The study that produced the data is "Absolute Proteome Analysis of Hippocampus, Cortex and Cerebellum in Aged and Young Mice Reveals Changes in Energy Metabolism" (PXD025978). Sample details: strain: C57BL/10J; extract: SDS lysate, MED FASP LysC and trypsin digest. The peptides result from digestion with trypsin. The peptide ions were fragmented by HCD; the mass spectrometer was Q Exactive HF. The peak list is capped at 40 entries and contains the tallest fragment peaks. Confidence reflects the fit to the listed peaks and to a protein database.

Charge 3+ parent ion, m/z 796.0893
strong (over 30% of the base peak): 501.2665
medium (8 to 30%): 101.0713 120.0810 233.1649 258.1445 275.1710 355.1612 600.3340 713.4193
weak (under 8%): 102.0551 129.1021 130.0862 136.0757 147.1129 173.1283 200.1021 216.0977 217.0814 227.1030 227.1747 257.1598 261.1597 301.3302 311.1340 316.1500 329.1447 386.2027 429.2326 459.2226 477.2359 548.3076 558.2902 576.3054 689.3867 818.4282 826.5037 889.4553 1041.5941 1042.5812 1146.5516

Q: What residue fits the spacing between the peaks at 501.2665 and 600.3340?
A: A gap of 99.0675 fits valine (V), residue mass 99.0684.

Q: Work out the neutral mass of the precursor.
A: 2385.246 Da = 3 × (m/z − 1.00728).

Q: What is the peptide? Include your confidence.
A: {"FLSEVLEAQEAQSQLLVPEQK": "99%"}

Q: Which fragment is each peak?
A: immonium Q 101.0713, immonium E 102.0551, immonium F 120.0810, y1-H2O 129.1021, y1-NH3 130.0862, y1 147.1129, AQ internal 200.1021, QS internal 216.0977, SE internal 217.0814, PE internal 227.1030, LL internal 227.1747, a2 233.1649, y2-H2O 257.1598, y2-NH3 258.1445, b2 261.1597, y2 275.1710, EAQ-H2O internal 311.1340, SEV internal 316.1500, EAQ internal 329.1447, PEQ internal 355.1612, y3-H2O 386.2027, LSEV internal 429.2326, b4-H2O 459.2226, b4 477.2359, y4 501.2665, a5 548.3076, b5-H2O 558.2902, b5 576.3054, y5 600.3340, b6 689.3867, y6 713.4193, b7 818.4282, y7 826.5037, y9 1041.5941

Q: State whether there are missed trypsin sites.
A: Missed sites: 0.

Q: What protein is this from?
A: Inositol polyphosphate 5-phosphatase OCRL (Ocrl, Q6NVF0), residues 107 to 127.